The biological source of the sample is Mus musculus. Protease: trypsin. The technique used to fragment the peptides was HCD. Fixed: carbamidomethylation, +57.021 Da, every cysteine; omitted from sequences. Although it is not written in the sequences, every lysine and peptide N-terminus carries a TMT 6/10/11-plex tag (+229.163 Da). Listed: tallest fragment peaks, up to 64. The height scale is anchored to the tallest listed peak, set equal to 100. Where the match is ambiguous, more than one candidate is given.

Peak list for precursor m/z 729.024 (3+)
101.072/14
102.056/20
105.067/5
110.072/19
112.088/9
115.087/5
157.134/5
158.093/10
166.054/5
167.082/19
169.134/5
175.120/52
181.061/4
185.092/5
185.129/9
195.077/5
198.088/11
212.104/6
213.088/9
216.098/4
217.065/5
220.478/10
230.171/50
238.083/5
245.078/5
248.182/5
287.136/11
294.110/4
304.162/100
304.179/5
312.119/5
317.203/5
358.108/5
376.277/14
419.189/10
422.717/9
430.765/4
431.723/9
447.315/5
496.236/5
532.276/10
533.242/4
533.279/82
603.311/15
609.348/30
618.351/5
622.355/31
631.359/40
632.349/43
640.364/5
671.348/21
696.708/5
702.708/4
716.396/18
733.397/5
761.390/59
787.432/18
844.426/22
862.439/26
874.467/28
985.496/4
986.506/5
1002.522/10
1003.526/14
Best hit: TSDVETM(+15.99)SSQSALALDER [99%]
PTMs: oxidation on M7; Matched intensity: 66%; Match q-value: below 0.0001; From protein: Microtubule-associated protein 1B (Map1b, P14873); Protein positions: 1473-1490; Neutral mass: 2184.050 Da
Explained peaks: 101.072 immonium Q | 102.056 immonium E | 112.088 immonium R-NH3 | 157.134 internal AL-CO | 158.093 y1-NH3 | 175.120 y1 | 185.129 internal AL | 198.088 internal SQ-H2O | 216.098 internal SQ | 230.171 tag ion | 245.078 internal DE | 287.136 y2-NH3 | 304.162 y2 | 419.189 y3 | 532.276 y4 | 533.279 b3 | 603.311 y5 | 632.349 b4 | 716.396 y6 | 733.397 a5 | 761.390 b5 | 787.432 y7 | 844.426 b6-H2O | 862.439 b6 | 874.467 y8 | 985.496 y9-NH3 | 986.506 y9-NH3 isotope | 1002.522 y9